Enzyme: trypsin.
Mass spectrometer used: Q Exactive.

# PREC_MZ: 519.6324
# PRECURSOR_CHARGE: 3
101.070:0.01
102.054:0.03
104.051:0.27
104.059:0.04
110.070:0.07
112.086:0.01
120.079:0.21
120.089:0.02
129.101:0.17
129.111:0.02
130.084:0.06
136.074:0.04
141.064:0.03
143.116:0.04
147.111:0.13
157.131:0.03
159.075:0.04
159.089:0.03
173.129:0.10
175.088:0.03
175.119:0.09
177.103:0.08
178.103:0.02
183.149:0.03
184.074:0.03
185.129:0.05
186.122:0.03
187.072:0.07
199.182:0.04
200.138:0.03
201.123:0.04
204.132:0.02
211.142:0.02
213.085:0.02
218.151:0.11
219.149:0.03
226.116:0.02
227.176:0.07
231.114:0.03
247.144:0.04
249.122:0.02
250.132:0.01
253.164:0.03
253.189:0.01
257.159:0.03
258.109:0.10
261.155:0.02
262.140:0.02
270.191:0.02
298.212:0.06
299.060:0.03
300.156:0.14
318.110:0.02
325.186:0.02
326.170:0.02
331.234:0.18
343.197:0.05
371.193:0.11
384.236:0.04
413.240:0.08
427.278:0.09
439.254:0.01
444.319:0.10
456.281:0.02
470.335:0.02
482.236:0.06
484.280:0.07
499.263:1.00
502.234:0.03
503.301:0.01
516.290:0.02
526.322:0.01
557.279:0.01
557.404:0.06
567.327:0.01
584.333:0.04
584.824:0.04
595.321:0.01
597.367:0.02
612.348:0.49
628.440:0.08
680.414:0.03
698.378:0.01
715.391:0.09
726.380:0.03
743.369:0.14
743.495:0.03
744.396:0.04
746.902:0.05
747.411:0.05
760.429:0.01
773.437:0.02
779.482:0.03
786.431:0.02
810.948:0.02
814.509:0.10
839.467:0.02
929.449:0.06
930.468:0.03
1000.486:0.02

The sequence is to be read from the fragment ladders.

A precursor at m/z 519.6324 with charge 3+ means a neutral mass of 1555.875 Da.

The y series is read from the C-terminus and starts from water plus a proton (19.018):
y1 147.111: +128.093 = K
y2 218.151: +71.040 = A
y3 331.234: +113.083 = L/I
y4 444.319: +113.085 = L/I
y5 557.404: +113.085 = L/I
y6 628.440: +71.036 = A
y 814.509: +186.069 = a gap that could be W, or A + D, or E + G
Going from the last y ion to the whole peptide (MH+): 742.37 = an open gap

b series | from N-terminus | start H+ (1.007):
b2 270.191: +269.184 = a gap that could be L/I + R
b3 384.236: +114.045 = N
b4 499.263: +115.027 = D
b5 612.348: +113.085 = L/I
b 929.449: +317.101 = a gap that could be M + W
b 1000.486: +71.037 = A

Given the precursor mass, the b ion at 612.348 and the y ion at 814.509 break bonds that are 131.03 apart: M

Sequence with mass gaps: {269.184}NDLM{186.069}ALLLAK. Mass does not tell L from I, so L stands for either.

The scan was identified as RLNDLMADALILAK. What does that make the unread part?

269.184 = RL (calculated 269.185)
186.069 = AD (calculated 186.064)
The peptide's calculated mass is 1555.876 Da.

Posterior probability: 0.99
Peak identities: 499.263: b4; 612.348: b5; 104.051: immonium M; 331.234: y3; 129.101: y1-H2O; 300.156: internal-DAL; 147.111: y1; 371.193: internal-ADAL; 218.151: y2; 814.509: y8; 444.319: y4; 258.109: internal-ADA; 628.440: y6; 413.240: internal-DALI; 227.176: internal-LI; 187.072: internal-AD; 557.404: y5; 130.084: y1-NH3; 482.236: b4-NH3; 929.449: b8; 298.212: internal-ALI; 185.129: internal-AL; 201.123: y2-NH3; 199.182: internal-LI-CO; 159.075: internal-AD-CO; 384.236: b3; 200.138: y2-H2O; 253.164: b2-NH3; 270.191: b2; 318.110: internal-MAD; 1000.486: b9; 129.111: a1; 557.279: b10++; 595.321: b5-NH3; 112.086: immonium R-NH3; 250.132: b4++